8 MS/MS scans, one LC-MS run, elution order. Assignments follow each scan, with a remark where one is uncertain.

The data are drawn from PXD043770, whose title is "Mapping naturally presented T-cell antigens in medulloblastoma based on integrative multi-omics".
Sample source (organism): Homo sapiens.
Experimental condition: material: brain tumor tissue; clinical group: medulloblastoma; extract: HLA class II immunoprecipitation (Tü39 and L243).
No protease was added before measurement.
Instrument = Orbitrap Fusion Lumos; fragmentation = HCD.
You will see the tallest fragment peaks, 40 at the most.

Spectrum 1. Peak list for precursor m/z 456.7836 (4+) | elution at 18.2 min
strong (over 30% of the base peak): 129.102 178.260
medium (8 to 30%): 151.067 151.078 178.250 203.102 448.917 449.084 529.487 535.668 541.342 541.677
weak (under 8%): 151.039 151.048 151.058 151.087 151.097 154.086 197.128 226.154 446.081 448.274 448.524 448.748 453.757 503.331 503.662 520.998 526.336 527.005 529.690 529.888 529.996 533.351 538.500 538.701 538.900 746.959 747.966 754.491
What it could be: {"KKKIYKYKKVLSNPS": 0.60}
Precursor neutral mass: 1823.105 Da
Peak identities: 129.102: b2^2+; 203.102: y2; 503.331: b12^3+; 503.662: b12^3+ isotope; 541.342: b13^3+; 541.677: b13^3+ isotope; 754.491: b12^2+

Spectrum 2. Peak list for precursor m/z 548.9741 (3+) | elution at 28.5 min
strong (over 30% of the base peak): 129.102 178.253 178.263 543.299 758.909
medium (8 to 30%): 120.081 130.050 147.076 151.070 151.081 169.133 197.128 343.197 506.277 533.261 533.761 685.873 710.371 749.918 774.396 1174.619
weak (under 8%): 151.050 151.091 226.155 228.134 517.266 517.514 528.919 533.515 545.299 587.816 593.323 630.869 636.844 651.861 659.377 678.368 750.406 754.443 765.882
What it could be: {"KPFRINETTSKPVQ": 0.99}
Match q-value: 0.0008; Precursor neutral mass: 1643.900 Da
Peak identities: 120.081: imm(F); 130.050: y1-NH3; 147.076: y1; 169.133: internal-PV-CO; 197.128: internal-PV; 226.155: b2; 228.134: y2-H2O; 343.197: y3; 506.277: y13^3+; 543.299: precursor-NH3^3+; 587.816: b10^2+; 636.844: y11^2+; 651.861: b11^2+; 659.377: y6; 749.918: b13^2+; 758.909: y13^2+; 1174.619: b10

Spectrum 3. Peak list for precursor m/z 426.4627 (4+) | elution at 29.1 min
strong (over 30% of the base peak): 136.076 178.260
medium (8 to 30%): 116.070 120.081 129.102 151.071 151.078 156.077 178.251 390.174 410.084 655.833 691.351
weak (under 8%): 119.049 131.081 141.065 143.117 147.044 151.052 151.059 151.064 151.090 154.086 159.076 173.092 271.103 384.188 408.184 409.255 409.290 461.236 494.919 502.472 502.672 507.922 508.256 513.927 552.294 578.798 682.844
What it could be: {"YGTAGFRTKAEHLDH": 0.99}
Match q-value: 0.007; Precursor neutral mass: 1701.822 Da
Peak identities: 120.081: imm(F); 136.076: imm(Y); 156.077: y1; 271.103: y2; 384.188: y3; 461.236: y12^3+; 494.919: y13^3+; 513.927: y14^3+; 655.833: y11^2+; 682.844: y12-NH3^2+; 691.351: y12^2+

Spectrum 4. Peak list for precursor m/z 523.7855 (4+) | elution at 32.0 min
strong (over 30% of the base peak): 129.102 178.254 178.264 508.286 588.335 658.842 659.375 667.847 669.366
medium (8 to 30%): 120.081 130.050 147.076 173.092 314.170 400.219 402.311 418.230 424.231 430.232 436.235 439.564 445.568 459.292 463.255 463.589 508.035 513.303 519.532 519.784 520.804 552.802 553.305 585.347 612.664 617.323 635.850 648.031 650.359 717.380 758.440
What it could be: {"VSRKNPKFM(ox)ETVAEKALQ": 0.90}
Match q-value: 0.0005; Precursor neutral mass: 2091.113 Da
Peak identities: 120.081: imm(F); 130.050: y1-NH3; 147.076: y1; 314.170: y3-NH3; 400.219: internal-AEKA; 445.568: b11^3+; 459.292: y4; 519.532: precursor-NH3^4+; 519.784: precursor-NH3^4+ isotope; 552.802: b9^2+; 553.305: b9^2+ isotope; 585.347: b5; 588.335: y5; 617.323: b10^2+; 658.842: b11-H2O^2+; 659.375: y6; 667.847: b11^2+; 717.380: b12^2+; 758.440: y7

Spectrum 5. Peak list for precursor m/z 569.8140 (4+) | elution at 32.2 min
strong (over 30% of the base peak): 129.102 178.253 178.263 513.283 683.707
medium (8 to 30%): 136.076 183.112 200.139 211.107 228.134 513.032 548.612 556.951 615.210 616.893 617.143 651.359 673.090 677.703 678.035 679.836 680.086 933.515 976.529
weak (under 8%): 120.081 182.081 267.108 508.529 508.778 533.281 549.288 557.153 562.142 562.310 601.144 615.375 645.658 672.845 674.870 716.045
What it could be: {"LNPSDDNILKIKQGAKEQHK": 0.60}
Precursor neutral mass: 2275.227 Da
Peak identities: 129.102: y1-H2O; 200.139: a2; 211.107: b2-NH3; 228.134: b2; 513.032: y18^4+; 513.283: y18^4+ isotope; 651.359: y17^3+; 683.707: y18^3+; 976.529: y17^2+

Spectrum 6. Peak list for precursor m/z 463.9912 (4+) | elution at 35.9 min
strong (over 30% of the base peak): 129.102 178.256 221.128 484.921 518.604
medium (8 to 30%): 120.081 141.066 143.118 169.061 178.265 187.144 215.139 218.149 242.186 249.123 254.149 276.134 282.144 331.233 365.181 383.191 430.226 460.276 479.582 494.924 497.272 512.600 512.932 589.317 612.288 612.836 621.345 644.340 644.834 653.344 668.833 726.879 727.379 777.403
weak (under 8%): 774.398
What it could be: {"EGLTFQM(ox)KKNAEELKA": 0.99}
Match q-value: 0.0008; Precursor neutral mass: 1851.936 Da
Peak identities: 120.081: imm(F); 169.061: b2-H2O; 187.144: internal-LT-CO; 215.139: internal-LT; 218.149: y2; 221.128: internal-TF-CO; 242.186: internal-LK; 249.123: internal-TF; 276.134: internal-FQ; 282.144: b3-H2O; 331.233: y3; 383.191: b4-H2O; 460.276: y4; 484.921: y12^3+; 518.604: y13^3+; 589.317: y5; 621.345: y11-CH4SO^2+; 644.340: y11-H2O^2+; 644.834: y11-NH3^2+; 653.344: y11^2+; 726.879: y12^2+; 727.379: y12^2+ isotope; 774.398: y7; 777.403: y13^2+

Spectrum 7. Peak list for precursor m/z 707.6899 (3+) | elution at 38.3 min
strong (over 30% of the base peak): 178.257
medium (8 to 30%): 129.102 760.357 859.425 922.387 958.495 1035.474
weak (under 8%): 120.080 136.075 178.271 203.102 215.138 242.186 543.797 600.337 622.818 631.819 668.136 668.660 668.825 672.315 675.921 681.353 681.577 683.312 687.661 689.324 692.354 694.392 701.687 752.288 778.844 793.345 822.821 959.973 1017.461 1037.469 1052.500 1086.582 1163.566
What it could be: {"EQRESYELKVVAADRGSPS": 0.90}
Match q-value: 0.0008; Precursor neutral mass: 2120.048 Da
Peak identities: 136.075: imm(Y); 203.102: y2; 242.186: internal-LK; 543.797: y11^2+; 600.337: y12^2+; 622.818: b10-H2O^2+; 631.819: b10^2+; 681.353: b11^2+; 689.324: y7; 701.687: precursor-H2O^3+; 760.357: y8; 793.345: b6; 859.425: y9; 922.387: b7; 958.495: y10; 959.973: b17^2+; 1017.461: b8-H2O; 1035.474: b8; 1086.582: y11; 1163.566: b9

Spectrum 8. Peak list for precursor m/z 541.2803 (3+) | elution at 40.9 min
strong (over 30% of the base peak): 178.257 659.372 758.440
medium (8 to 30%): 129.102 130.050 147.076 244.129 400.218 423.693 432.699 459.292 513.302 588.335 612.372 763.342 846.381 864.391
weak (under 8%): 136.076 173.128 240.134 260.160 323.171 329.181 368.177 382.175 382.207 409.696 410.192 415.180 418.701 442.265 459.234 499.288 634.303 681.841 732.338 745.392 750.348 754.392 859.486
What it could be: {"NPKFM(ox)ETVAEKALQ": 0.99}
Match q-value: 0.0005; Precursor neutral mass: 1620.819 Da
Peak identities: 130.050: y1-NH3; 147.076: y1; 260.160: y2; 323.171: b3-NH3; 329.181: internal-AEK; 382.175: b6^2+; 400.218: internal-AEKA; 423.693: b7-H2O^2+; 432.699: b7^2+; 442.265: y4-NH3; 459.292: y4; 588.335: y5; 634.303: b5; 659.372: y6; 681.841: b12^2+; 745.392: y13-H2O^2+; 750.348: internal-PKFM(ox)ET; 754.392: y13^2+; 758.440: y7; 763.342: b6; 846.381: b7-H2O; 859.486: y8; 864.391: b7